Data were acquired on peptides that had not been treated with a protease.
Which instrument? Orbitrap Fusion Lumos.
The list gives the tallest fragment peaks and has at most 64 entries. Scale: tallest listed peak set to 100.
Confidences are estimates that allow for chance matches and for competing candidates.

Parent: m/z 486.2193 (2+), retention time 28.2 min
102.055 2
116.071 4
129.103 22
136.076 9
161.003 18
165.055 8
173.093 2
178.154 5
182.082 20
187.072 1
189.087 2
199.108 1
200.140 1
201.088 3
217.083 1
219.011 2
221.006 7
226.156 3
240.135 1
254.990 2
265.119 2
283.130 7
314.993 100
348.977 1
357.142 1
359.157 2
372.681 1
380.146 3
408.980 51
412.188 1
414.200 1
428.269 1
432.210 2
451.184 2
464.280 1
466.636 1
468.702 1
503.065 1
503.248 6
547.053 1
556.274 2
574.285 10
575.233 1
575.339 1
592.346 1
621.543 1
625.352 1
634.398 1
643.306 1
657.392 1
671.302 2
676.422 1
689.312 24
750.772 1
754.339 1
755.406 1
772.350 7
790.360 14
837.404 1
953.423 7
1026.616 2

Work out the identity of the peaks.
y1 182.082
y2 283.130
b4 432.210
b5 503.248
b6 574.285
b7 689.312
b8 790.360
y2-H2O 265.119
y3-H2O 380.146
y4-H2O 451.184
b2-NH3 199.108
b4-H2O 414.200
b6-H2O 556.274
b7-H2O 671.302
b8-H2O 772.350
int DTAA 359.157
imm. Y 136.076

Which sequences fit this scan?
- KSDTAADTY: 99%